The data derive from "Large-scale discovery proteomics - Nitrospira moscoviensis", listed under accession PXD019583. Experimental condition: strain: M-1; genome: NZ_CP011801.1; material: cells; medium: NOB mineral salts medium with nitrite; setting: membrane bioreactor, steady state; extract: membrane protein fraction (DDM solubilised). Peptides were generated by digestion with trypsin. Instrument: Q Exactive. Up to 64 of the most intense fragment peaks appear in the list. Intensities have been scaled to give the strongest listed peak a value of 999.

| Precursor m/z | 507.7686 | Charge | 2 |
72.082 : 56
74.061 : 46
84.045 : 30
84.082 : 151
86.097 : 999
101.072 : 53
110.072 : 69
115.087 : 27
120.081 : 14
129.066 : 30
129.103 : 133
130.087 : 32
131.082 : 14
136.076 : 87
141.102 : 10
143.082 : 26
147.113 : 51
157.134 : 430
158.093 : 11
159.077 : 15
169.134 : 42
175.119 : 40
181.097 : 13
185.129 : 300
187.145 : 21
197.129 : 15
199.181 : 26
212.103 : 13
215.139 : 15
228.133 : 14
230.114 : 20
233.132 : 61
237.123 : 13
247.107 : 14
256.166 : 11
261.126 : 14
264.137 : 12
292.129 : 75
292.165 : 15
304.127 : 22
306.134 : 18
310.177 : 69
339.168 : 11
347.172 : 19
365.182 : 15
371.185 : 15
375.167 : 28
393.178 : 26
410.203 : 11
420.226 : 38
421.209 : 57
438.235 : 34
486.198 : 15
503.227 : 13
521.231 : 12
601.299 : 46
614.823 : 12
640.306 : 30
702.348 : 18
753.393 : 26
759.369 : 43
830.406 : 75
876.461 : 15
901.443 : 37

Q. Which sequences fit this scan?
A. LAAGTYQYK
Match probability: 0.99

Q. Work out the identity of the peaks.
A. 147.113 [y1], 310.177 [y2], 438.235 [y3], 601.299 [y4], 702.348 [y5], 759.369 [y6], 830.406 [y7], 901.443 [y8], 185.129 [b2], 256.166 [b3], 129.103 [y1-H2O], 130.087 [y1-NH3], 292.165 [y2-H2O], 420.226 [y3-H2O], 421.209 [y3-NH3], 371.185 [y6-H2O^2], 157.134 [a2], 115.087 [AA-CO internal], 129.066 [AG internal], 131.082 [GT-CO internal], 143.082 [AA internal], 159.077 [GT internal], 212.103 [AGT-H2O internal], 230.114 [AGT internal], 264.137 [YQ-CO internal], 292.129 [YQ internal], 375.167 [TYQ-H2O internal], 393.178 [TYQ internal], 74.061 [Imm-T], 84.045 [Imm-Q-NH3], 84.082 [Imm-K-NH3], 86.097 [Imm-L/I], 101.072 [Imm-Q], 136.076 [Imm-Y]